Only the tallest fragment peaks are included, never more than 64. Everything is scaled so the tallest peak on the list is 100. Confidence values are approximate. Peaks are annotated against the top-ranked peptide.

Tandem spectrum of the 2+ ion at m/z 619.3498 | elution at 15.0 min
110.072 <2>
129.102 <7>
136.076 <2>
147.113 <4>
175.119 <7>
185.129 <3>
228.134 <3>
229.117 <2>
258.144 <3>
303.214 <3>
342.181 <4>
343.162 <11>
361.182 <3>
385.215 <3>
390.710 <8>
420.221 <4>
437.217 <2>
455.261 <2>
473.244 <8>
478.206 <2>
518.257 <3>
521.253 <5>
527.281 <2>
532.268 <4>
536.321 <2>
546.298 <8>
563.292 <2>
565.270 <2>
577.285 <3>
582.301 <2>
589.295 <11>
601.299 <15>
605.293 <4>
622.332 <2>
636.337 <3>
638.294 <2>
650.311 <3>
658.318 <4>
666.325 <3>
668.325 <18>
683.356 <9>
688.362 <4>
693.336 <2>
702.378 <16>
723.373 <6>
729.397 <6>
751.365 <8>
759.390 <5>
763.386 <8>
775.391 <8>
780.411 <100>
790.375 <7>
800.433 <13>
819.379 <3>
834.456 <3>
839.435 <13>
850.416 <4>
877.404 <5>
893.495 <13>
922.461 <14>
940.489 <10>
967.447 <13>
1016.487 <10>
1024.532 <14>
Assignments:
147.113	y1
518.257	y4
589.295	y5
702.378	y6
839.435	y7
420.221	y7 2+
940.489	y8
527.281	y9 2+
185.129	b2
536.321	b5
546.298	b10 2+
129.102	y1-H2O
258.144	y2-NH3
437.217	internal HLAD
110.072	immonium H
Possible sequences: {"LALTHLADQQK": "confident, 99%"}
PTMs: none; Calculated mass: 1236.6826 Da; Mass error: +1.9 ppm

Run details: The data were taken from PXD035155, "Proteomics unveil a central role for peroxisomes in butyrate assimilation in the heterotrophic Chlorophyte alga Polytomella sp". Sample: Polytomella sp. SAG 198.80. Conditions of this sample: strain: SAG 198.80; material: cells; medium: HAP medium with acetate (1 gC/L); time: exponential growth phase. Proteolysis was carried out with trypsin. For these measurements the instrument was Q Exactive HF.